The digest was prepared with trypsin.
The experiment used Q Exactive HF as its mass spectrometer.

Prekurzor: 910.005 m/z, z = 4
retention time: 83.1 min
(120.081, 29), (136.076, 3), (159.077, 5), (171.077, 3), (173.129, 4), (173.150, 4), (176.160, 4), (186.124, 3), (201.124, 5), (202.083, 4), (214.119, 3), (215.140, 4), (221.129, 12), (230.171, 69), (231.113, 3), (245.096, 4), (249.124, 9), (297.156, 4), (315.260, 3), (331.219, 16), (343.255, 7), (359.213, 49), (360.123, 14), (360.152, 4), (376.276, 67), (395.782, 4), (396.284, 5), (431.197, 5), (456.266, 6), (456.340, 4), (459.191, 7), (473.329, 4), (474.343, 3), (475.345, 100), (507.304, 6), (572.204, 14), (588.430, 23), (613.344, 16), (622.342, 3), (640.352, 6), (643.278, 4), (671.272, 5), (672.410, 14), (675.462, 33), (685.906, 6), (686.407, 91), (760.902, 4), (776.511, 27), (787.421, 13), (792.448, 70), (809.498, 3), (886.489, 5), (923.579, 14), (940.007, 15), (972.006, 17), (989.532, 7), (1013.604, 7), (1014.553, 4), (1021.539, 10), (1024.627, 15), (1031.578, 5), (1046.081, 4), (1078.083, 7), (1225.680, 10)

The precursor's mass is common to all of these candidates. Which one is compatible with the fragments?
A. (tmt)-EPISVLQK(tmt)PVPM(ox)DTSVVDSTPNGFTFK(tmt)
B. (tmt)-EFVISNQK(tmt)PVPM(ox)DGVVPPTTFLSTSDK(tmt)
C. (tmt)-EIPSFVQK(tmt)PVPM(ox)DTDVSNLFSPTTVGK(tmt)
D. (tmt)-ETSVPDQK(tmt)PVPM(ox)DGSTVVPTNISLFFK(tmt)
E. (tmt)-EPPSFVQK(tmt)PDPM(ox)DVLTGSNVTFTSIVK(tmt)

E
For the b and y ions, the match counts are 3 for A, 2 for B, 2 for C, 2 for D and 18 for E.

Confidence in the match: near certain
Annotated peaks: 120.08 immonium F, 159.08 int TG, 173.13 int VT-CO, 186.12 int NV-CO, 201.12 int VT, 202.08 int SN, 214.12 int NV, 215.14 int LT, 221.13 int TF-CO, 230.17 tag ion, 231.11 int TF-H2O, 245.10 int PM(ox), 249.12 int TF, 331.22 a1, 359.21 b1, 360.12 int DPM(ox), 360.15 int TGSN, 376.28 y1, 456.27 b2, 459.19 int PM(ox)DV, 475.35 y2, 572.20 int PDPM(ox)D, 588.43 y3, 622.34 b4-H2O, 640.35 b4, 671.27 int PDPM(ox)DV, 675.46 y4, 686.41 b8++, 776.51 y5, 787.42 b5, 792.45 b10++, 886.49 b6, 923.58 y6, 972.01 b13++, 1014.55 b7, 1021.54 b14++, 1024.63 y7, 1078.08 b15++